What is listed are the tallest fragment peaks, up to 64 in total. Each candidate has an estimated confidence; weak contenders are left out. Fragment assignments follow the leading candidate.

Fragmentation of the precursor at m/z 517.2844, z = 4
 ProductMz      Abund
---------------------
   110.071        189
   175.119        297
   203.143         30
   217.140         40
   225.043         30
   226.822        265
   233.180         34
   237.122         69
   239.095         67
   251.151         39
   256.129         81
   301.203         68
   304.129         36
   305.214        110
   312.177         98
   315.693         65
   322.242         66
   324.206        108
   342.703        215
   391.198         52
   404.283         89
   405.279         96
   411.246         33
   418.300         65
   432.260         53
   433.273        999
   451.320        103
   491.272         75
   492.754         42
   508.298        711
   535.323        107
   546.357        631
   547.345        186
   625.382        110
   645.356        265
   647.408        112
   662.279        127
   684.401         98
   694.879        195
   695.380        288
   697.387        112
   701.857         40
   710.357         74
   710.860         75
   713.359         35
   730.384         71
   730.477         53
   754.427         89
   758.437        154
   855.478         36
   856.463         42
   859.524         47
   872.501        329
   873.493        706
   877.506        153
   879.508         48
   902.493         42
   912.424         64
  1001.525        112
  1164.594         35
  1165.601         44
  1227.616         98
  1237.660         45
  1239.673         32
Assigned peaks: y1 175.119, y2 312.177, y3 411.246, y4 508.298, y5 645.356, y6 758.437, y8 1001.525, y9 1164.594, y12²⁺ 710.357, b1 433.273, b2 546.357, b3 647.408, y4-NH3 491.272, y8-NH3²⁺ 492.754, a1 405.279, int IH 251.151, int TPG 256.129, int PGTYQD 662.279, imm. H 110.071, tag ion 305.214, y12²⁺ M+1 710.860, y9 M+1 1165.601
Assignment: [TMTpro]-QLTPGTYQDIHPVHR [99%]
Modifications: a TMTpro tag on the N-terminus
Molecular formula: C86[13C]7H145N25[15N]2O26
Monoisotopic mass: 2065.1030 Da
Error: +2.7 ppm
Explained intensity: 50%
Bonds covered: 11 of 14
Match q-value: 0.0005
Source protein: Pseudouridine synthase Rlu family protein (Bd1323, Q6MND5)
Protein positions: 44-58
Species: Bdellovibrio bacteriovorus
Order not fixed by the main ion series: P4-T6, Q8-D9

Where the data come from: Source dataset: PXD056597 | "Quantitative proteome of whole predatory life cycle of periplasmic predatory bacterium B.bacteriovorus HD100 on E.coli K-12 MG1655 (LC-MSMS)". Organism: Bdellovibrio bacteriovorus HD100. Conditions of this sample: strain: HD100 and K-12 MG1655; material: cell pellet; genotype: wild type; medium: Ca/HEPES buffer. The proteins underwent trypsin digestion. Instrument = Orbitrap Fusion Lumos.